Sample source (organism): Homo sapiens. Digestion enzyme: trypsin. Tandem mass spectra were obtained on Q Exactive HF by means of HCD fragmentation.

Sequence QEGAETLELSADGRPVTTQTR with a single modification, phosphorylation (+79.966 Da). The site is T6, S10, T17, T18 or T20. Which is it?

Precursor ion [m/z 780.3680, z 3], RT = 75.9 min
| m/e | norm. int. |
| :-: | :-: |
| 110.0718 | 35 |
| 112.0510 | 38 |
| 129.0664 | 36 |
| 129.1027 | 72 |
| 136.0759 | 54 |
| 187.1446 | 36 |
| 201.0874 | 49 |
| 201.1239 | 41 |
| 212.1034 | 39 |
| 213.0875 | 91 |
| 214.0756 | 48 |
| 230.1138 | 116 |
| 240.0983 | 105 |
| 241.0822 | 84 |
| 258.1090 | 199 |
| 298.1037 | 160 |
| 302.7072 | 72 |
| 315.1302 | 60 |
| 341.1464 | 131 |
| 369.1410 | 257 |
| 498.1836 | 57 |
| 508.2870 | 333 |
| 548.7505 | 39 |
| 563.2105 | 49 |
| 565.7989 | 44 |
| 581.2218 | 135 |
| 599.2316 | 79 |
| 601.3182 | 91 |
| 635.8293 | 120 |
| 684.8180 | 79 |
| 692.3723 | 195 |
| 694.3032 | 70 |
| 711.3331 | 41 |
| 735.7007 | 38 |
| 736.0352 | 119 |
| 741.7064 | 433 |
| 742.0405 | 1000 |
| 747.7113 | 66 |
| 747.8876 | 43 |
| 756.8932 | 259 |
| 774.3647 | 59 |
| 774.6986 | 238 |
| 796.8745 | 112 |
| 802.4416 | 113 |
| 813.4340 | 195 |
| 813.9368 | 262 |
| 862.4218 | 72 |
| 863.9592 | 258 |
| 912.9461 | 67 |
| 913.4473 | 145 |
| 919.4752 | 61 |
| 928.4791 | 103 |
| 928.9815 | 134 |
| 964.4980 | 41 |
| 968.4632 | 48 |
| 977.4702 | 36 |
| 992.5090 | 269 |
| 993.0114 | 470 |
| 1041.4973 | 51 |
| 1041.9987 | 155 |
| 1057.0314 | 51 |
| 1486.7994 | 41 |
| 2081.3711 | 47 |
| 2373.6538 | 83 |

Site assignment: S10 (QEGAETLELS[Phospho]ADGRPVTTQTR). Placement on S10 fits y12 2+ at 684.8180 and y15 2+ at 862.4218; placement on T6 does not. On the basis of y9 2+ at 508.2870, y11 2+ at 601.3182 and y7 at 802.4416, the site that fits is S10, not T17. Checked against y9 2+ at 508.2870, y11 2+ at 601.3182 and y7 at 802.4416: S10 fits, no fit for T18.

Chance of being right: 99%
Peak labels:
- int. GA, 129.0664
- int. AE, 201.0874
- int. VT, 201.1239
- a2, 230.1138
- b2-H2O, 240.0983
- b2-NH3, 241.0822
- b2, 258.1090
- b3-NH3, 298.1037
- b3, 315.1302
- b4-NH3, 369.1410
- b5-NH3, 498.1836
- y9 2+, 508.2870
- y10 2+, 565.7989
- b6-NH3, 599.2316
- y11 2+, 601.3182
- y12-H3PO4 2+, 635.8293
- y12 2+, 684.8180
- y13-H3PO4 2+, 692.3723
- b7-H2O, 711.3331
- parent-H3PO4 3+, 747.7113
- y14-H3PO4 2+, 756.8932
- parent-H2O 3+, 774.3647
- parent-NH3 3+, 774.6986
- y14-H2O 2+, 796.8745
- y7, 802.4416
- y15-H3PO4 2+, 813.4340
- y15-H3PO4 2+ isotope, 813.9368
- y15 2+, 862.4218
- y16-H3PO4 2+, 863.9592
- y16 2+, 912.9461
- y16 2+ isotope, 913.4473
- y17-H3PO4 2+, 928.4791
- y17-H3PO4 2+ isotope, 928.9815
- y17-H2O 2+, 968.4632
- y17 2+, 977.4702
- y19-H3PO4 2+, 992.5090
- y19-H3PO4 2+ isotope, 993.0114
- y19 2+, 1041.4973
- y20-H3PO4 2+, 1057.0314